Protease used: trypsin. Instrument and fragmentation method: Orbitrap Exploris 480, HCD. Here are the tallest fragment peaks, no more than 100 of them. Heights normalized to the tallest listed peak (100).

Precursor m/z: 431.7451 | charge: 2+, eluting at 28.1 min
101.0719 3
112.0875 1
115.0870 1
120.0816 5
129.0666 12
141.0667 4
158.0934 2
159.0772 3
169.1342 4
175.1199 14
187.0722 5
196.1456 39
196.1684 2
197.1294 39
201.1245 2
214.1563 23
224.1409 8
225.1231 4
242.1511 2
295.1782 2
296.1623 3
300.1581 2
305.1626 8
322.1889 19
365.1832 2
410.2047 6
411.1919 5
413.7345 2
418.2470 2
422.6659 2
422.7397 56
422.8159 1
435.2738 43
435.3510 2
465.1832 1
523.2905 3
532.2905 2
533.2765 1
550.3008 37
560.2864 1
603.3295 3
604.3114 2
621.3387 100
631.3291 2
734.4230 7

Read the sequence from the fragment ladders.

The precursor is at m/z 431.7451, its charge is 2+, and its neutral mass is 861.476 Da.

In the y series, reading runs from the C-terminus and begins at water plus a proton (19.018):
y1 175.1199: +156.1021 = R
y2 322.1889: +147.0690 = F
y3 435.2738: +113.0849 = L/I
y4 550.3008: +115.0270 = D
y5 621.3387: +71.0379 = A
y6 734.4230: +113.0843 = L/I
Between the last y ion and the whole peptide (MH+): 128.06 = Q

The matching sequence is QIADIFR, which has a calculated mass of 861.471 Da. The mass differences alone cannot distinguish L from I.

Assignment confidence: firm, 99%
Annotation:
| m/z | ion |
|---|---|
| 101.0719 | a1 |
| 112.0875 | R-NH3 immonium |
| 120.0816 | F immonium |
| 158.0934 | y1-NH3 |
| 159.0772 | internal-AD-CO |
| 175.1199 | y1 |
| 187.0722 | internal-AD |
| 214.1563 | a2 |
| 224.1409 | b2-H2O |
| 225.1231 | b2-NH3 |
| 242.1511 | b2 |
| 295.1782 | b3-H2O |
| 296.1623 | b3-NH3 |
| 300.1581 | internal-IAD |
| 305.1626 | y2-NH3 |
| 322.1889 | y2 |
| 410.2047 | b4-H2O |
| 411.1919 | b4-NH3 |
| 418.2470 | y3-NH3 |
| 422.7397 | precursor-H2O^2 |
| 435.2738 | y3 |
| 523.2905 | b5-H2O |
| 532.2905 | y4-H2O |
| 533.2765 | y4-NH3 |
| 550.3008 | y4 |
| 603.3295 | y5-H2O |
| 604.3114 | y5-NH3 |
| 621.3387 | y5 |
| 734.4230 | y6 |